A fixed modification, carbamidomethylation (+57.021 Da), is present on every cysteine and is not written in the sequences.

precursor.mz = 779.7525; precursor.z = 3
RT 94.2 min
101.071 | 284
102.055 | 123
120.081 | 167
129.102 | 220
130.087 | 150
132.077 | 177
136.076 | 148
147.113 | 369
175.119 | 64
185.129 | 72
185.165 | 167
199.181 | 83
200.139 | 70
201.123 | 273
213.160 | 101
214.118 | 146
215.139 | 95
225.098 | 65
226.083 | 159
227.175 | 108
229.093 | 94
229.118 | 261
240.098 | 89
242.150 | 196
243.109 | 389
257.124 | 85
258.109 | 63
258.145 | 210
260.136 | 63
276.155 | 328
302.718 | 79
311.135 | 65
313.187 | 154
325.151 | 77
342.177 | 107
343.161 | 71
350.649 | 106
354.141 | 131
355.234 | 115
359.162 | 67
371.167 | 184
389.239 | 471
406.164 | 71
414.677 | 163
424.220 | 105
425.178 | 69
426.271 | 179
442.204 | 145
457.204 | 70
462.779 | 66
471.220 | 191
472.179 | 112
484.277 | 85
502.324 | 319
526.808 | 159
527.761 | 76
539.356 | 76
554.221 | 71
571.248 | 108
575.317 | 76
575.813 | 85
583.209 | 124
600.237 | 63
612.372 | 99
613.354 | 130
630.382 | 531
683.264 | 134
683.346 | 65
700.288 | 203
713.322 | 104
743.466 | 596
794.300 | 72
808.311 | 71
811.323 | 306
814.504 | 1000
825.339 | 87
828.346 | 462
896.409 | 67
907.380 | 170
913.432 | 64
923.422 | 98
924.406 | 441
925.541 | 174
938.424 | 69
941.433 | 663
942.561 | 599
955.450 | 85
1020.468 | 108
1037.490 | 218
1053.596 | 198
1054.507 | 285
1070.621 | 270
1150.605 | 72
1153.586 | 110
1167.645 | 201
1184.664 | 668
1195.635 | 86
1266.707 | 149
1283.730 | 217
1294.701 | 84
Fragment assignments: Imm-Q 101.071, Imm-E 102.055, y1-H2O 129.102, y1-NH3 130.087, y1 147.113, internal-AI 185.129, internal-LV-CO 185.165, internal-LL-CO 199.181, a2 201.123, internal-LV 213.160, internal-VN 214.118, internal-LL 227.175, internal-NN 229.093, b2 229.118, internal-EQ-H2O 240.098, internal-QL 242.150, internal-NQ 243.109, internal-QQ 257.124, internal-EQ 258.109, y2-H2O 258.145, y2 276.155, internal-QAI 313.187, b3-H2O 325.151, internal-VNQ 342.177, b3 343.161, internal-QLL 355.234, internal-NQQ 371.167, y3 389.239, internal-AIQI 426.271, internal-NQQA 442.204, b4 457.204, y8-H2O++ 462.779, internal-ENNN 472.179, internal-EQLL 484.277, y4 502.324, y9-H2O++ 526.808, b5-NH3 554.221, b5 571.248, y5-H2O 612.372, y5-NH3 613.354, y5 630.382, b6-NH3 683.264, b6 700.288, y6 743.466, b7-NH3 811.323, y7 814.504, b7 828.346, a8 913.432, b8-H2O 923.422, b8-NH3 924.406, y8-NH3 925.541, b8 941.433, y8 942.561, b9-NH3 1037.490, y9-NH3 1053.596, b9 1054.507, y9 1070.621, b10 1153.586, y10-NH3 1167.645, y10 1184.664, y11-NH3 1266.707, y11 1283.730
Likeliest peptide: VENNNEQLLVNQQAIQILEK (99%)
Modifications: none
Precursor error: +0.9 ppm
Matched intensity: 79%
Protein match: Guanylate-binding protein 6 (GBP6, Q6ZN66)
Organism: Homo sapiens
Observed mass: 2336.236 Da

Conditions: This one is from Homo sapiens. Experimental condition: material: saliva; clinical group: healthy; fraction: 7. The technique used to fragment the peptides was HCD.